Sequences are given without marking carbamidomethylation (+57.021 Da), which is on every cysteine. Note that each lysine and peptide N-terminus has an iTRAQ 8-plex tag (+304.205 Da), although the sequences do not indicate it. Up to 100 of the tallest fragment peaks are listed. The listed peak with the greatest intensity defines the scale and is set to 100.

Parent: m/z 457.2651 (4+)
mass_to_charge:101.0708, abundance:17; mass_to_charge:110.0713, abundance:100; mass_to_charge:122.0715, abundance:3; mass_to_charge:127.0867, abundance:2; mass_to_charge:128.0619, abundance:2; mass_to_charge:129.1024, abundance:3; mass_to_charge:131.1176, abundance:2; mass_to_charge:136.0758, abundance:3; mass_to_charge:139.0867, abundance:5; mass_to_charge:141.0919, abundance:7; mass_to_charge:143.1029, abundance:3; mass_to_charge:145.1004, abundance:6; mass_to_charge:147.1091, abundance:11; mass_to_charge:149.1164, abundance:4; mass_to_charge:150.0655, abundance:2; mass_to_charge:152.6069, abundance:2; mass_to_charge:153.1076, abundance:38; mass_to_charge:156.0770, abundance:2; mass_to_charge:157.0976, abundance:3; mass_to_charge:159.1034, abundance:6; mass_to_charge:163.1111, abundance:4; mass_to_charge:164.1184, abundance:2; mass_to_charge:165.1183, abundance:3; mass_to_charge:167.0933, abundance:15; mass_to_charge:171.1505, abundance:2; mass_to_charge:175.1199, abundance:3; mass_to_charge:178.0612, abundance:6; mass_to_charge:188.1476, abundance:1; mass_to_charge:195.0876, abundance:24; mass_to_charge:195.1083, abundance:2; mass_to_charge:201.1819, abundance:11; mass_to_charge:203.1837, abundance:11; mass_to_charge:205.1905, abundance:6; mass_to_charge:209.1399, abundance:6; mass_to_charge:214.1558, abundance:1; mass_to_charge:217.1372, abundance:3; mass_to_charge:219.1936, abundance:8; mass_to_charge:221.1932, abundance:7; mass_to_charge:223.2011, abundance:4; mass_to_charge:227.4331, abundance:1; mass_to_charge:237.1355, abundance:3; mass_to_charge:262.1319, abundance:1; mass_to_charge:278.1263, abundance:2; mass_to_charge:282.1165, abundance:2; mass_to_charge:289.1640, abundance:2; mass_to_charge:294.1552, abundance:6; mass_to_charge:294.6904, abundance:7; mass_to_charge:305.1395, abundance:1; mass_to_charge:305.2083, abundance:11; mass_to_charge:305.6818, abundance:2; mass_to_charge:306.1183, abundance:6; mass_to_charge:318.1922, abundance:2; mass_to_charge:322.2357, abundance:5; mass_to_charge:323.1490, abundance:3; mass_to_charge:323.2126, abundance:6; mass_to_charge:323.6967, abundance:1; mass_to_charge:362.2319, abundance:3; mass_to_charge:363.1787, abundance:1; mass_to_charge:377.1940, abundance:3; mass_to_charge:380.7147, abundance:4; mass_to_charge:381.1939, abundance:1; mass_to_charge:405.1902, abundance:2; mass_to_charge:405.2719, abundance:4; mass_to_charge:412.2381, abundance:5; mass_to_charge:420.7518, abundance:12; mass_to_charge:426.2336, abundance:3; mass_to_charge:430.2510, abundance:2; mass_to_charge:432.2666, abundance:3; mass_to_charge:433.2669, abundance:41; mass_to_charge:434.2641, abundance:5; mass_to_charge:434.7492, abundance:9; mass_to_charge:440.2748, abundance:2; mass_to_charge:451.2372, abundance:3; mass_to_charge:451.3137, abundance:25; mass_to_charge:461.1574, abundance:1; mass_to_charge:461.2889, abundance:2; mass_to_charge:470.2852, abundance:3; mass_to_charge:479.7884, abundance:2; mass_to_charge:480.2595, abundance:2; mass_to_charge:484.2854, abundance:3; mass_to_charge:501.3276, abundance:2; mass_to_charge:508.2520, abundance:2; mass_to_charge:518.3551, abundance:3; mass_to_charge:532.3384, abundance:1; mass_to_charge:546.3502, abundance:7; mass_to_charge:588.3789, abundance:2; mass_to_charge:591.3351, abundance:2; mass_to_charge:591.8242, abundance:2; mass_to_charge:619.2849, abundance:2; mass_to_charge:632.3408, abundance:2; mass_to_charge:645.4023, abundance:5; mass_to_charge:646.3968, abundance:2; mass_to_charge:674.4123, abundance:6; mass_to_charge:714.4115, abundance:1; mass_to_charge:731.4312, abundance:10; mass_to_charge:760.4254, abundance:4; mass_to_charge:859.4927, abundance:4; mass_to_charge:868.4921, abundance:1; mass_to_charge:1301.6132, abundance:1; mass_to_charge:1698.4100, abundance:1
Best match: QLQGHVVDGHK (secure, 99%)
Chemical formula: C66[13C]14H132N24[15N]2O22
Share of listed intensity explained: 53%
Order taken from the database: none
Labelled peaks: immonium H at 110.0713, b1 at 433.2669, y1 at 451.3137, int. GH at 195.0876, immonium Q at 101.0708, int. GH-CO at 167.0933, b4 at 731.4312, b5^2+ at 434.7492, b2 at 546.3502, y2^2+ at 294.6904, int. HV-CO at 209.1399, int. GHV at 294.1552, b3 at 674.4123, y3 at 645.4023, y5 at 859.4927, y4 at 760.4254, y4^2+ at 380.7147, a1 at 405.2719, a2 at 518.3551, b5-NH3^2+ at 426.2336, b6^2+ at 484.2854, int. HV at 237.1355, y6^2+ at 479.7884, y2 at 588.3789, b8^2+ at 591.3351, y5^2+ at 430.2510, y9-NH3^2+ at 632.3408, b5 at 868.4921, b4-NH3 at 714.4115

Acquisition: The origin of the sample is Capra hircus. The sample: strain: Anhui white goat; material: ovary; itraq mix: prepubertal and pubertal ovaries. The sample was digested using trypsin. Acquired on Q Exactive HF.